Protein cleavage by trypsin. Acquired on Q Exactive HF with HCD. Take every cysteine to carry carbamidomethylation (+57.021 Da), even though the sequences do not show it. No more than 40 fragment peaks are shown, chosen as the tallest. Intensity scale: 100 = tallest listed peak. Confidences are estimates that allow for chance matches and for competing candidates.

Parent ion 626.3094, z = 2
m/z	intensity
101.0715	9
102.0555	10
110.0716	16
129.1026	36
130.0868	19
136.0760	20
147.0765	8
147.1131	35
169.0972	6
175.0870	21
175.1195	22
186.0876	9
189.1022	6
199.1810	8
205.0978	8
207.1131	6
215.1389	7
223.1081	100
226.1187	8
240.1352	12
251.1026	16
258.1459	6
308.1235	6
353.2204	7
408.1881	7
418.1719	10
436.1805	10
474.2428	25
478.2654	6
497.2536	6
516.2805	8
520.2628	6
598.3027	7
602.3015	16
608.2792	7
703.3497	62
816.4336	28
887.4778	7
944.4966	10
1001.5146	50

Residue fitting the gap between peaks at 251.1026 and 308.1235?
The two peaks differ by 57.0209; this matches glycine (G), residue mass 57.0215.

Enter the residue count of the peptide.
The peptide is 13 residues long.

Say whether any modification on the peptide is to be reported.
Negative.

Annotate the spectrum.
223.1081	a2
703.3497	y7
1001.5146	y11
816.4336	y8
474.2428	y5
175.1195	y1
136.0760	imm Y
251.1026	b2
602.3015	y6
944.4966	y10
418.1719	b5-H2O
436.1805	b5
101.0715	imm Q
186.0876	internal-QG
215.1389	internal-IT
887.4778	y9
408.1881	a5
308.1235	b3

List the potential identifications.
#1 SYGGAITQGGGQR (confidence 99%)

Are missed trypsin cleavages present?
Zero.

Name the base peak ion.
The m/z 223.1081 peak is a2, meaning the first 2 residues (SY), charge 1+, minus CO.

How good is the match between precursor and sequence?
Computed m/z 626.3075, giving +3.1 ppm error.

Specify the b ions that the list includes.
b2, b3 and b5.